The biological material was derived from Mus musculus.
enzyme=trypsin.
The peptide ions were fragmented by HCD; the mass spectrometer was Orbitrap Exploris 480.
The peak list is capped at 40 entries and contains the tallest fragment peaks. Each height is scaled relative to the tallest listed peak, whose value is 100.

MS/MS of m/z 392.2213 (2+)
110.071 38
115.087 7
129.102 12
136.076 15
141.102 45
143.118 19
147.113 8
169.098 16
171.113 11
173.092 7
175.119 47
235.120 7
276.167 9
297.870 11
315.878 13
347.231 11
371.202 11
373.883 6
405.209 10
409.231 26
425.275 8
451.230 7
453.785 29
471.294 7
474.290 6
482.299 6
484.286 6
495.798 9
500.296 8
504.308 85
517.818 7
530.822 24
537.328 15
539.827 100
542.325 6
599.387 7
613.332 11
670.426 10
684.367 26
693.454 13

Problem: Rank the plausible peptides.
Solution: VAELHSK (95%)

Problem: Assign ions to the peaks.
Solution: 110.071 Imm-H, 684.367 y6, 143.118 a2, 129.102 y1-H2O, 171.113 b2, 371.202 y3, 613.332 y5, 147.113 y1, 484.286 y4